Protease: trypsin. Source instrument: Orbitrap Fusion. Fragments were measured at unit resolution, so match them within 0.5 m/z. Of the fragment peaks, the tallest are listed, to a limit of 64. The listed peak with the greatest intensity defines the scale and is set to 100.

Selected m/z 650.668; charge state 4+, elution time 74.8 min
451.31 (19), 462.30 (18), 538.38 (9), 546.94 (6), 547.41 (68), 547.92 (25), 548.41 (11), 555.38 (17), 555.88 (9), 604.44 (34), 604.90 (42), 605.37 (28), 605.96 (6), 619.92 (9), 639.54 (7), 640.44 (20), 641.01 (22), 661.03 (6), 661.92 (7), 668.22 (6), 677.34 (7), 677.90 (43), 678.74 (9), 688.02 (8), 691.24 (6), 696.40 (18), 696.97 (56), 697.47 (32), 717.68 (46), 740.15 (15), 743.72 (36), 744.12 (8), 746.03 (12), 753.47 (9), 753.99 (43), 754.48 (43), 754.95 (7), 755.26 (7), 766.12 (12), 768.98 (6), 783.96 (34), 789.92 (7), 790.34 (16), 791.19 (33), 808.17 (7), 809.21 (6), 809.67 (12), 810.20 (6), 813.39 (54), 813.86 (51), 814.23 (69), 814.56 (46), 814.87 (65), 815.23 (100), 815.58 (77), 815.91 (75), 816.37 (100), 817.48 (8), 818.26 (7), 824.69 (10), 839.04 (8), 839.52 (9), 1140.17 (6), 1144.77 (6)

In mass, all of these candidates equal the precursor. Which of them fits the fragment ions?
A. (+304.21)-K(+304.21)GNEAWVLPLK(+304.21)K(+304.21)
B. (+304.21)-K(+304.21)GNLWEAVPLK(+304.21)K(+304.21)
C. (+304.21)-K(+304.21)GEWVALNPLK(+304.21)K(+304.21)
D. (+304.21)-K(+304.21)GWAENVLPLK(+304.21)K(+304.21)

(+304.21)-K(+304.21)GEWVALNPLK(+304.21)K(+304.21) (C). Count the b and y ions that match: 5 for A, 6 for B, 13 for C and 5 for D.

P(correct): 99%
Peak assignments: 451.31 -> y1 | 462.30 -> b3 2+ | 547.41 -> y4 2+ | 555.38 -> b4 2+ | 604.90 -> b5 2+ or y5 2+ | 640.44 -> b6 2+ | 661.03 -> y6 2+ | 688.02 -> b7-H2O 2+ or y7-NH3 2+ | 696.40 -> y7 2+ | 746.03 -> y8 2+ | 753.99 -> b8 2+ | 839.52 -> y9 2+